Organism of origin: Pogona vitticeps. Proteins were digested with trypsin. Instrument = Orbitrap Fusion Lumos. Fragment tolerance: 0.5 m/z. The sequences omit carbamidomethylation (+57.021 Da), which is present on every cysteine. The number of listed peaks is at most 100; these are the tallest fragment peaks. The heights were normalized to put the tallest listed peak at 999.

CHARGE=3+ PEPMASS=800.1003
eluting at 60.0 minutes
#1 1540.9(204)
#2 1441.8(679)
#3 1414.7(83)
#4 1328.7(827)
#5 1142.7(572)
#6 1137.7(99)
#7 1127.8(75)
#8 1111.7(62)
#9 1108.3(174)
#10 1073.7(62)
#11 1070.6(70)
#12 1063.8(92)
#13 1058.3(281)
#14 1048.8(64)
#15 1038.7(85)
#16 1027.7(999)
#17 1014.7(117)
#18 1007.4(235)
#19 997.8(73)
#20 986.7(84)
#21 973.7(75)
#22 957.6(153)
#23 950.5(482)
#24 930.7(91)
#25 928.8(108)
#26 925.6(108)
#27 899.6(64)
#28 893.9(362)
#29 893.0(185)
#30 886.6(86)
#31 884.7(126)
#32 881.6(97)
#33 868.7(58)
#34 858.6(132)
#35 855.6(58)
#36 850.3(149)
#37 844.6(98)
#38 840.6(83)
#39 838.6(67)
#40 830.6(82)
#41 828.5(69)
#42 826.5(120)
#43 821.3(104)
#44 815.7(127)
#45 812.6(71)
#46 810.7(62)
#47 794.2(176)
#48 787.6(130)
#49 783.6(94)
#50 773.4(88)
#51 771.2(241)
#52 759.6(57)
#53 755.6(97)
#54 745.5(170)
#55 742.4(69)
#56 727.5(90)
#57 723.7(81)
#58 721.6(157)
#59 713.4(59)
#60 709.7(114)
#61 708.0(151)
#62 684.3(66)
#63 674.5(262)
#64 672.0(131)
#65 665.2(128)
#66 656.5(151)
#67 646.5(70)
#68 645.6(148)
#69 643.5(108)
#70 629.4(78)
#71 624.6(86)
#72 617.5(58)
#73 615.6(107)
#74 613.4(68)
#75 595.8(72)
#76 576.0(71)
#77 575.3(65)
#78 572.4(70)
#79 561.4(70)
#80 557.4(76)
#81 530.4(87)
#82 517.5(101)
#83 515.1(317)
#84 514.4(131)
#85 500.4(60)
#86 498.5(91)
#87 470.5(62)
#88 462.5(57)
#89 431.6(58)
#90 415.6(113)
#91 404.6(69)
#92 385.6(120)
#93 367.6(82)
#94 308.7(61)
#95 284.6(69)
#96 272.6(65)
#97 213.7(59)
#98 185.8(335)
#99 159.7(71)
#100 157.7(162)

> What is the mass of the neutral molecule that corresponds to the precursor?
2397.279 Da, the result of (m/z minus 1.00728) times 3.

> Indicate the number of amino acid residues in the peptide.
Residues: 23.

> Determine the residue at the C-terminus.
K = lysine.

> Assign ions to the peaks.
517.5: y5+, 645.6: y6+, 815.7: y8+, 930.7: y9+, 1027.7: y10+, 1142.7: y11+, 1328.7: y12+, 665.2: y12++, 1441.8: y13+, 721.6: y13++, 1540.9: y14+, 771.2: y14++, 928.8: y17++, 1058.3: y20++, 745.5: b8+, 858.6: b9+, 957.6: b10+, 1070.6: b11+, 500.4: y5-NH3+, 840.6: b9-H2O+, 783.6: b15-H2O++, 868.7: b17-H2O++, 1038.7: b20-H2O++, 514.4: y10++ or y14+++, 727.5: b8-H2O+ or y7-NH3+, 646.5: y6+ M+1

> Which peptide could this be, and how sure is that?
1. IAVGSDSDLVIWDPDAVKIVSAK [secure]